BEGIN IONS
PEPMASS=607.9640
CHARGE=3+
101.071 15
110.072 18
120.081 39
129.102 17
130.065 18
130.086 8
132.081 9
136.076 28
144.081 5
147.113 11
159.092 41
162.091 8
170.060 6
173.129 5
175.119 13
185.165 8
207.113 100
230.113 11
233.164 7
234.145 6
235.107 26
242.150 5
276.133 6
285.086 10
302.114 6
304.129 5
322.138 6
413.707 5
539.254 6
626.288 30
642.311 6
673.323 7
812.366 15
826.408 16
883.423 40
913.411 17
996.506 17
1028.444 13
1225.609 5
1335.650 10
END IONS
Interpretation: SFSFQTQLGPSGHDVSK
Chance of being right: 99%
Competing matches: none
Molecular formula: C80H120N22O27
Calculated monoisotopic mass: 1820.8693 Da
Organism: Danio rerio
Residues the ladder does not order: S1-F2, F4-Q5, T6-Q7, P10-S11, G12-V15
Peak labels:
m/z 101.071: Imm-Q
m/z 110.072: Imm-H
m/z 120.081: Imm-F
m/z 129.102: y1-H2O
m/z 130.086: y1-NH3
m/z 147.113: y1
m/z 207.113: a2
m/z 230.113: internal QT
m/z 234.145: y2
m/z 235.107: b2
m/z 242.150: internal QL
m/z 276.133: internal FQ
m/z 304.129: b3-H2O
m/z 322.138: b3
m/z 413.707: y8^2
m/z 642.311: y6
m/z 826.408: y8
m/z 883.423: y9
m/z 996.506: y10
m/z 1225.609: y12
m/z 1335.650: y13-H2O

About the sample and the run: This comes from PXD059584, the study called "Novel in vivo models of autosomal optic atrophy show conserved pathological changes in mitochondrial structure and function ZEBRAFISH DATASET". The sample was sourced from Danio rerio. Sample conditions: material: larval heads. Proteins were cut into peptides with trypsin. MS instrument: Q Exactive. Processing: isotope clusters collapsed and converted to charge 1; other peaks left as measured.